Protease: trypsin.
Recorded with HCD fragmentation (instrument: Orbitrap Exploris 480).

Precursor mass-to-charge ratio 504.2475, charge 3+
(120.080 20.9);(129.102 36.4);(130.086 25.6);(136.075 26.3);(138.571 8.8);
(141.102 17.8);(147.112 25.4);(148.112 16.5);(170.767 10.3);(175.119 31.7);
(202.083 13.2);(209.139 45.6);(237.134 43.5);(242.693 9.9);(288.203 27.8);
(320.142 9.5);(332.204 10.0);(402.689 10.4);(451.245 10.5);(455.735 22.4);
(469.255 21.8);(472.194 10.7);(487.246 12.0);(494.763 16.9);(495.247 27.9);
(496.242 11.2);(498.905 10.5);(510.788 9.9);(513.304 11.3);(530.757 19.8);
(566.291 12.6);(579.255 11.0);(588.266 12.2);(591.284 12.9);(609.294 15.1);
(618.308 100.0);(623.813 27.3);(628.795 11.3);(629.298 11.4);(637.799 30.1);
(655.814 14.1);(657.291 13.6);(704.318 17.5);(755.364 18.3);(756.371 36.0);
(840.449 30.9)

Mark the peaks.
mz,ion
147.112,y1
618.308,y6
755.364,y7
487.246,y9++
530.757,y10++
588.266,y11++
637.799,y12++
237.134,b2
609.294,b6
756.371,b7
129.102,y1-H2O
130.086,y1-NH3
579.255,y11-H2O++
628.795,y12-H2O++
629.298,y12-NH3++
591.284,b6-H2O
209.139,a2
120.080,Imm-F

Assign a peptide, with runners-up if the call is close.
HVVDSAFHPSTGEK
Confidence: firm, 99%

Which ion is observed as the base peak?
The peak at m/z 618.308 is y6: the last 6 residues (PSTGEK), charge 1+.